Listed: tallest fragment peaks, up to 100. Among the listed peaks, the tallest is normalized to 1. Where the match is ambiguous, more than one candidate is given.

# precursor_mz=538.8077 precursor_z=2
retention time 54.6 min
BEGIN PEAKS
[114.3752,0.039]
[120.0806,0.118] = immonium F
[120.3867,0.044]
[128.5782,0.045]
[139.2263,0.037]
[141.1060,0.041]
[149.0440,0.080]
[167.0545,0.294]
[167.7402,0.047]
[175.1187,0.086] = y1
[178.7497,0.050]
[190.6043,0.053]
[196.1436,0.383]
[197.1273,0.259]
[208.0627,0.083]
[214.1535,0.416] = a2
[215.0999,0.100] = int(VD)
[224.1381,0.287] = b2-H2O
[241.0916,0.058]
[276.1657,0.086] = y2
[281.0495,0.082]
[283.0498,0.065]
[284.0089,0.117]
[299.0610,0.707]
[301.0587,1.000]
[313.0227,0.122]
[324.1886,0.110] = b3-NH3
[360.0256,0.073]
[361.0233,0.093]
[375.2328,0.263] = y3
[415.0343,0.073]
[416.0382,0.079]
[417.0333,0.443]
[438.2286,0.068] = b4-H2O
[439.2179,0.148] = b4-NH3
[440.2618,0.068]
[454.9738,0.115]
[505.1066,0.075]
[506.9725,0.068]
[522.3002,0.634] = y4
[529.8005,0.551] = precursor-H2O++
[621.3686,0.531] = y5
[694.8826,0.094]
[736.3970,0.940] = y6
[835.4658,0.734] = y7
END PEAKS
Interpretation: QLVDVFVTR
Estimated confidence: confident
Error: -1.6 ppm; Share of listed intensity explained: 51%; Bond coverage: 7 of 8; Protein: CaM kinase-like vesicle-associated protein (CAMKV, Q8NCB2); Measured neutral mass: 1075.601 Da

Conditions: Sample from Homo sapiens. Peptide fragmentation: HCD.